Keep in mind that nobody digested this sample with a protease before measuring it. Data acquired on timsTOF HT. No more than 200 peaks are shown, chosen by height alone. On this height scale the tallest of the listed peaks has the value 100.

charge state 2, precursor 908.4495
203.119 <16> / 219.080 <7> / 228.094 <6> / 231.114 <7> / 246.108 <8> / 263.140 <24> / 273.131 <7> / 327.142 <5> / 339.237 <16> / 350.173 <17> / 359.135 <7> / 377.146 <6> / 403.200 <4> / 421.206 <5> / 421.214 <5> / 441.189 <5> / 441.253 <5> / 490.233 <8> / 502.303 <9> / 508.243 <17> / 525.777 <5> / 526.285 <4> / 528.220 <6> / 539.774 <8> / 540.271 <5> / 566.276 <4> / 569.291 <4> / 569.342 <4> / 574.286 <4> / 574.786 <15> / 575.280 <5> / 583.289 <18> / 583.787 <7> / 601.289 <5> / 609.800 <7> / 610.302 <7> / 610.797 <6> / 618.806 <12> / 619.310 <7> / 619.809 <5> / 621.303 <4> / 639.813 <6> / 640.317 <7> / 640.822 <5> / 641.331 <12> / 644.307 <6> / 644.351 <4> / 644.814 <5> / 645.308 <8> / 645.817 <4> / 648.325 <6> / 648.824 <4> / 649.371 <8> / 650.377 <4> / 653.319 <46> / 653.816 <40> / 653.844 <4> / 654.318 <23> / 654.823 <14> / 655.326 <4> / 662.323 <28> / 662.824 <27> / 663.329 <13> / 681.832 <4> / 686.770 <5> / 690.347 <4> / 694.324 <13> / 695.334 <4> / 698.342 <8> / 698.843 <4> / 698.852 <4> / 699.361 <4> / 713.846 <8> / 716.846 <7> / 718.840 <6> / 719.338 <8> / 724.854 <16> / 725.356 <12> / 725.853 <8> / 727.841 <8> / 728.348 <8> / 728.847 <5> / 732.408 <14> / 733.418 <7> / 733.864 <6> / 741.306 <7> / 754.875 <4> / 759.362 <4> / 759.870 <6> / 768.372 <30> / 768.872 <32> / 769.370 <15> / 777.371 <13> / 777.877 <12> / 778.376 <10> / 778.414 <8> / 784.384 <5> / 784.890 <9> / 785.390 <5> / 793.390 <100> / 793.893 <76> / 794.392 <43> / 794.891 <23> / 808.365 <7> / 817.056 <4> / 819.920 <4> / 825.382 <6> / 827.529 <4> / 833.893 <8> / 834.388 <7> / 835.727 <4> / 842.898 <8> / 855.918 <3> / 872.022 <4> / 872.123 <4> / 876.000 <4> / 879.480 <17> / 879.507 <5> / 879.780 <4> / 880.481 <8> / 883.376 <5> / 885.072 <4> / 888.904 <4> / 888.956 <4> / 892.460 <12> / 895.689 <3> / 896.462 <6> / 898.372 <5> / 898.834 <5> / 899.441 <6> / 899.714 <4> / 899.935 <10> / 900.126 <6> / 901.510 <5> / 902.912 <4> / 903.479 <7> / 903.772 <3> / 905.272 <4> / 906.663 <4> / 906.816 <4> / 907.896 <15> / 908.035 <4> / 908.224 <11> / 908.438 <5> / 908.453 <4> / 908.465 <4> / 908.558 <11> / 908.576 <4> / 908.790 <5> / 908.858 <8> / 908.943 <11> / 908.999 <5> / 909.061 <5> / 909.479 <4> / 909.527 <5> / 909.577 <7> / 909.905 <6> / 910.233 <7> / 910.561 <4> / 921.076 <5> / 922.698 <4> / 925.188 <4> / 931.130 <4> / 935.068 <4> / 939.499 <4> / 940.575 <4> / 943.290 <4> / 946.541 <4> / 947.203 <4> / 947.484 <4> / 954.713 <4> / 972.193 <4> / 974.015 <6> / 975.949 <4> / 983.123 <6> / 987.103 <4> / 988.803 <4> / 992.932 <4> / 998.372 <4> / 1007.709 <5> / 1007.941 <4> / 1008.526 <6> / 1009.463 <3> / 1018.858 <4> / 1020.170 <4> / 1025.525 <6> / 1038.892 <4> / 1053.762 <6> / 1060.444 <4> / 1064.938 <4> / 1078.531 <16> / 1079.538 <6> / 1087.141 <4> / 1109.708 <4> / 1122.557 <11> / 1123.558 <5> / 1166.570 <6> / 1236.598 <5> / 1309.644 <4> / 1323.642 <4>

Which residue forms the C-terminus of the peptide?
It is leucine or isoleucine (L/I).

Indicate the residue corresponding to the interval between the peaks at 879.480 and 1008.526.
Gap: 129.046 | Match: glutamate (E) | Residue mass: 129.043

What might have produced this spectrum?
* MVPLKYFENWSASMI, near certain, 99%

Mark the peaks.
* 203.119 = a2
* 219.080 = SM internal
* 231.114 = b2
* 246.108 = SAS internal
* 263.140 = y2
* 339.237 = PLK internal
* 350.173 = y3
* 377.146 = SASM internal
* 403.200 = y4-H2O
* 421.214 = y4
* 441.253 = b4
* 490.233 = y5-H2O
* 502.303 = PLKY internal
* 508.243 = y5
* 569.342 = b5
* 649.371 = PLKYF internal
* 650.377 = PLKYF internal M+1
* 694.324 = y6
* 698.342 = b11^2
* 698.843 = b11^2 M+1
* 724.854 = b12-H2O^2
* 725.356 = b12-H2O^2 M+1
* 725.853 = b12-H2O^2 M+2
* 732.408 = b6
* 733.864 = b12^2
* 768.372 = b13-H2O^2
* 768.872 = b13-NH3^2
* 769.370 = b13-NH3^2 M+1
* 777.371 = b13^2
* 777.877 = b13^2 M+1
* 778.376 = b13^2 M+2
* 778.414 = PLKYFE internal
* 784.384 = y13-H2O^2
* 784.890 = y13-NH3^2
* 785.390 = y13-NH3^2 M+1
* 793.390 = y13^2
* 793.893 = y13^2 M+1
* 794.392 = y13^2 M+2
* 794.891 = y13^2 M+3
* 808.365 = y7
* 833.893 = b14-H2O^2
* 834.388 = b14-H2O^2 M+1
* 842.898 = b14^2
* 879.480 = b7
* 880.481 = b7 M+1
* 899.441 = precursor-H2O^2
* 899.935 = precursor-NH3^2
* 908.438 = precursor^2
* 1008.526 = b8
* 1122.557 = b9
* 1123.558 = b9 M+1

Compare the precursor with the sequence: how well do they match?
Theory gives m/z 908.4441; the error is then +6.0 ppm.

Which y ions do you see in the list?
y2, y3, y4, y5, y6, y7 and y13.